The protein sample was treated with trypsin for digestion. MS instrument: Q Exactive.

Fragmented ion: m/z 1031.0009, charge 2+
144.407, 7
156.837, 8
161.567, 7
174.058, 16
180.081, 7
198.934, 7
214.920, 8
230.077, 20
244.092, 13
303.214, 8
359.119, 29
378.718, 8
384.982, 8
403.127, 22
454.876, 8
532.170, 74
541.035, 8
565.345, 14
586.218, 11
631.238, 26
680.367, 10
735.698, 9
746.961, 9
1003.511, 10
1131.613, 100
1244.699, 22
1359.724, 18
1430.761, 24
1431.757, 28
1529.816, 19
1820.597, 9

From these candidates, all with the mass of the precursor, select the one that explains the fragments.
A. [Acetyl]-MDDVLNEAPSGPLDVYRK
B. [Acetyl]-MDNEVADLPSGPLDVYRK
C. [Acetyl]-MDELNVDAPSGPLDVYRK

[Acetyl]-MDNEVADLPSGPLDVYRK, option B.

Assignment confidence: very strong
Annotated peaks: 303.214 -> y2; 565.345 -> y4; 680.367 -> y5; 1131.613 -> y10; 1244.699 -> y11; 1359.724 -> y12; 1430.761 -> y13; 1529.816 -> y14; 174.058 -> b1; 403.127 -> b3; 532.170 -> b4; 631.238 -> b5; 230.077 -> internal DN; 244.092 -> internal NE; 359.119 -> internal DNE; 1431.757 -> y13 iso1